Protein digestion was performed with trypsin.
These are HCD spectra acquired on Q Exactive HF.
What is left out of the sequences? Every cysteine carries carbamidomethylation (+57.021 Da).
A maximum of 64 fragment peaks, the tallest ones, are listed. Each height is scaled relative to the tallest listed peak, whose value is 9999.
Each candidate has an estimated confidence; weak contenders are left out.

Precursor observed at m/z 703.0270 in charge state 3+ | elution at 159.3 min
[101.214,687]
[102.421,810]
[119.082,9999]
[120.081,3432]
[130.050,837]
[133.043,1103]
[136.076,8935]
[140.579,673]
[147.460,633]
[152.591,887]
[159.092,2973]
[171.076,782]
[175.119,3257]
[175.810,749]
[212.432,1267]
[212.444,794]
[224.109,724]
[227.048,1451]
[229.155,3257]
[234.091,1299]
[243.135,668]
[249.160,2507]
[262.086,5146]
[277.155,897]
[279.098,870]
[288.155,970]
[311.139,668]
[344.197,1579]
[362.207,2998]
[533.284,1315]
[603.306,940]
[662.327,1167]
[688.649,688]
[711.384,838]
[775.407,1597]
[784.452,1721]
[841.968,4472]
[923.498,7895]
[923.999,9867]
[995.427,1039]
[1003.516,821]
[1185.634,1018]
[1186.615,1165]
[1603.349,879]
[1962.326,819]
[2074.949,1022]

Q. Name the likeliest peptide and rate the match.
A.
- TCYDLLRPDVVLETAWR	almost certain, 99%

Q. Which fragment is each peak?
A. y_1 175.119, y_4 533.284, y_5 662.327, y_6 775.407, y_10 1185.634, y_13++ 784.452, y_14++ 841.968, y_15++ 923.498, y_16++ 1003.516, b_2 262.086, a_2 234.091, int. LE 243.135, int. YD 279.098, C(cam) immonium 133.043, Y immonium 136.076, W immonium 159.092, y_15++ iso1 923.999

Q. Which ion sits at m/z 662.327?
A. At m/z 662.327 the ion is y_5, which denotes the last 5 residues (ETAWR), charge 1+.

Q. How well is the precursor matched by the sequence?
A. The m/z calculates to 703.0262, so the error is +1.1 ppm.

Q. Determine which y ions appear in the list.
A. y1, y4, y5, y6, y10, y13, y14, y15 and y16.